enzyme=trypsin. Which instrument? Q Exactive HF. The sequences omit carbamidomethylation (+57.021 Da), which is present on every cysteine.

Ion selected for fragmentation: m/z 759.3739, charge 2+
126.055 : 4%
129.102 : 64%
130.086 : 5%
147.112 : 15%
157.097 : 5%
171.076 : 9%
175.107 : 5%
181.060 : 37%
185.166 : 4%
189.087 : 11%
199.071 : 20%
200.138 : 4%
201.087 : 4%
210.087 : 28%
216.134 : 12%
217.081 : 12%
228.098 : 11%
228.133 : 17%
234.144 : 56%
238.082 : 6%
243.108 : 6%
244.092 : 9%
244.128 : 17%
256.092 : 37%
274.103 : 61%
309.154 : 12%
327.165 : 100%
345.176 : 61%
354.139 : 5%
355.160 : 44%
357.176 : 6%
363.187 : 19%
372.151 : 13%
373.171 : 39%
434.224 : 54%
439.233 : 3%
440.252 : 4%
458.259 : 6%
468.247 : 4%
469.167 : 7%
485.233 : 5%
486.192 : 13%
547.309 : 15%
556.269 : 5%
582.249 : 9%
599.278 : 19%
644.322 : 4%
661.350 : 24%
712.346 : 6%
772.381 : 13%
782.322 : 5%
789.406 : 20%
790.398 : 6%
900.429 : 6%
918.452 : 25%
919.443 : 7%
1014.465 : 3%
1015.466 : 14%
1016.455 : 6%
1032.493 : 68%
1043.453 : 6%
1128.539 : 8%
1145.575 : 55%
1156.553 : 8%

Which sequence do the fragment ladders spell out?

The precursor's neutral mass is 1516.733 Da, given m/z 759.3739 and charge 2+.

y ladder as read from the C-terminus, with water plus a proton (19.018) as the base:
y1 147.112: +128.094 = K
y2 234.144: +87.032 = S
y3 363.187: +129.043 = E
y4 434.224: +71.037 = A
y5 547.309: +113.085 = L/I
y6 661.350: +114.041 = N
y7 789.406: +128.056 = Q
y8 918.452: +129.046 = E
y9 1032.493: +114.041 = N
y10 1145.575: +113.082 = L/I
Delta (MH+ - last y): 372.17 = tentatively W + W

b series, read from the N-terminus, beginning at a proton (1.007):
b2 217.081: +216.074 = a gap that could be D + T, or E + S
b3 274.103: +57.022 = G
b4 373.171: +99.068 = V

So far the sequence reads [216.074]GVLNEQNLAESK, with masses in place of the unread parts. L stands for leucine or isoleucine, which have the same mass.

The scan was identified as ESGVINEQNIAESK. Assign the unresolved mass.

216.074 = ES (calculated 216.075)
Peptide mass: 1516.737 Da (calculated).

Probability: 0.99
Ions assigned: 129.102 = y1-H2O | 130.086 = y1-NH3 | 147.112 = y1 | 157.097 = internal GV | 189.087 = a2 | 199.071 = b2-H2O | 200.138 = internal IN-CO | 201.087 = internal AE | 216.134 = y2-H2O | 217.081 = b2 | 228.133 = internal IN | 234.144 = y2 | 243.108 = internal QN | 244.092 = internal NE | 244.128 = internal SGV | 256.092 = b3-H2O | 274.103 = b3 | 345.176 = y3-H2O | 354.139 = internal NEQ-H2O | 355.160 = b4-H2O | 357.176 = internal INE | 363.187 = y3 | 372.151 = internal NEQ | 373.171 = b4 | 434.224 = y4 | 468.247 = b5-H2O | 485.233 = internal INEQ | 486.192 = internal NEQN | 547.309 = y5 | 644.322 = y6-NH3 | 661.350 = y6 | 772.381 = y7-NH3 | 789.406 = y7 | 918.452 = y8 | 1015.466 = y9-NH3 | 1032.493 = y9 | 1145.575 = y10